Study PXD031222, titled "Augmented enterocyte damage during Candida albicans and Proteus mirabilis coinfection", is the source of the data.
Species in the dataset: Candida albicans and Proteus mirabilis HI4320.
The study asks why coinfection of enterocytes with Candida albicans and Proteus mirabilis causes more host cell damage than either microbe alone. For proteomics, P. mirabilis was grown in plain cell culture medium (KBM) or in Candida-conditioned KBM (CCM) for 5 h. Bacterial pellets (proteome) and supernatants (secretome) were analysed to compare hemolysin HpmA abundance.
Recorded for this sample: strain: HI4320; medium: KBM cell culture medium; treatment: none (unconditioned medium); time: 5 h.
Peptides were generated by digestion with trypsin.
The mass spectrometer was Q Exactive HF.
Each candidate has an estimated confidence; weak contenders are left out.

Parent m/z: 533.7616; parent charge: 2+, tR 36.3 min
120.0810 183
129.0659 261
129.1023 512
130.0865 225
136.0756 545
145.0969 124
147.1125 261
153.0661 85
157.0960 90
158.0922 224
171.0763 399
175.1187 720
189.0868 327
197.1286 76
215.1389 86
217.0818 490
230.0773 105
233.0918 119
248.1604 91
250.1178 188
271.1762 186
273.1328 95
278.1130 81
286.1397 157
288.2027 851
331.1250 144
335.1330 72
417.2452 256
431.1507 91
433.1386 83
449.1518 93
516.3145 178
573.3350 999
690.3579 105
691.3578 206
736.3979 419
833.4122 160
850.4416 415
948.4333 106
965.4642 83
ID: TDNYGVEIR
Conf.: 99%
Elemental formula: C45H71N13O17 | Error: -0.4 ppm | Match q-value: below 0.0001 | From protein: Protein translocase subunit SecD (secD, B4EU15) | Position in protein: 171-179 | Taxon: Proteus mirabilis | Observed mass: 1065.509 Da | Residues whose order the peaks leave open: none
Peak annotations:
mz,ion
129.1023,internal GV-CO
136.0756,imm Y
157.0960,internal GV
158.0922,y1-NH3
175.1187,y1
189.0868,a2
217.0818,b2
230.0773,internal DN
250.1178,internal NY-CO
271.1762,y2-NH3
278.1130,internal NY
286.1397,internal GVE
288.2027,y2
331.1250,b3
335.1330,internal NYG
417.2452,y3
516.3145,y4
573.3350,y5
736.3979,y6
833.4122,y7-NH3
850.4416,y7
948.4333,y8-NH3
965.4642,y8